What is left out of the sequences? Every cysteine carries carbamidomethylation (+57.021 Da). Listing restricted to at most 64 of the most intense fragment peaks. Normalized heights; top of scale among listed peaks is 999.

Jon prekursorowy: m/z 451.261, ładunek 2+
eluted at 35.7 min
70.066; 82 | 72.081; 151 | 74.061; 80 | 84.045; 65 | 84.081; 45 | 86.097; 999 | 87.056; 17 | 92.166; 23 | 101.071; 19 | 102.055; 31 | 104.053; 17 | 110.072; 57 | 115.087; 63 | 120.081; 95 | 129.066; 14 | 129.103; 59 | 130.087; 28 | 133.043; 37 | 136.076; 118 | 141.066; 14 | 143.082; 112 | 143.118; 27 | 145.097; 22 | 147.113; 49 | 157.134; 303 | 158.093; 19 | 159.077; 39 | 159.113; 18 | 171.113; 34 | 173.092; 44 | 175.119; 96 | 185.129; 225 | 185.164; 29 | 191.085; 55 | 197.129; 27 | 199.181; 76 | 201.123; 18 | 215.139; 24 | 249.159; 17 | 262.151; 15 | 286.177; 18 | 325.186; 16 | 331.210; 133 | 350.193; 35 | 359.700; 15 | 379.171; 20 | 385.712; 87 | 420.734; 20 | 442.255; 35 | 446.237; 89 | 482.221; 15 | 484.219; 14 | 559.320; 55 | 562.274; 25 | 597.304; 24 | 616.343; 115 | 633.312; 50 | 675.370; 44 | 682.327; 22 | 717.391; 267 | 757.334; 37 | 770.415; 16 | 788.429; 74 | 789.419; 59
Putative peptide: LATGLDGVR (99%)
Mods: none | Calculated monoisotopic mass: 900.5029 Da | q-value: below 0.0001 | Organism: Mus musculus | Neutral mass: 900.507 Da | Residues the ladder does not order: G7-V8
Peak assignments: 175.119 -> y1 +R, 331.210 -> y3 +GV, 446.237 -> y4 +D, 559.320 -> y5 +L, 616.343 -> y6 +G, 717.391 -> y7 +T, 788.429 -> y8 +A, 185.129 -> b2 +LA, 286.177 -> b3 +T, 158.093 -> y1-NH3, 350.193 -> y7-H2O++, 770.415 -> y8-H2O, 385.712 -> y8-H2O++, 325.186 -> b4-H2O, 157.134 -> a2, 442.255 -> parent-H2O++, 141.066 -> int TG-H2O, 143.118 -> int GL-CO, 145.097 -> int AT-CO, 159.077 -> int TG, 171.113 -> int GL, 173.092 -> int AT, 72.081 -> imm V, 74.061 -> imm T, 86.097 -> imm L/I

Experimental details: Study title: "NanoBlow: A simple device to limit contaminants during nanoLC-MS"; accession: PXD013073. Taxon: Mus musculus. Experimental condition: material: brain tryptic digest; dose: 100 ng peptide injected. Protease for the digest: trypsin. MS instrument: Q Exactive | fragmentation: HCD.